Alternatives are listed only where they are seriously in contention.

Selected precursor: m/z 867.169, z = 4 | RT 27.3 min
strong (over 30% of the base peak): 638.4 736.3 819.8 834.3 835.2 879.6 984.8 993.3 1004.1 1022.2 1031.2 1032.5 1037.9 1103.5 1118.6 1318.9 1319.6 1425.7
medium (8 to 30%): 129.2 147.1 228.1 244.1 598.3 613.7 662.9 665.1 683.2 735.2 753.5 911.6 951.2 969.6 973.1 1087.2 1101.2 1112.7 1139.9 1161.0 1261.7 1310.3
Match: IGGETGTTINSNDYGFGGQKRPLDDGDQPEAKK
Probability: 0.90
Other contenders: none in contention
Elemental formula: C146H229N43O55
Calculated mass: 3464.6444 Da
Observed mass: 3464.647 Da
Residues whose order the peaks leave open: E4-T7, T8-I9, S11-N12, G17-K20, R21-K32
Peak annotations: y1-H2O+ or y2-H2O++ (129.2), y1+ (147.1), b3+ (228.1), b7-H2O+ (598.3), y17+++ (613.7), y18+++ (662.9), y13++ (735.2), y20+++ (736.3), y24+++ (879.6), y26+++ (951.2), y27+++ or y18-H2O++ (984.8), y18++ (993.3), y19++ (1022.2), y20++ (1103.5), y32+++ (1118.6), y21++ (1161.0), y23++ (1261.7), y24++ (1318.9), y26++ (1425.7)

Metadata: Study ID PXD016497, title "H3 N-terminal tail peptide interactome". Derived from Xenopus laevis. The sample: material: egg extract; extract: biotinylated H3.3 N-terminal tail peptide pull-down, streptavidin beads. Enzyme: trypsin. These are HCD spectra acquired on Orbitrap Fusion. Fragment masses are of low resolution, good to about 0.5 m/z.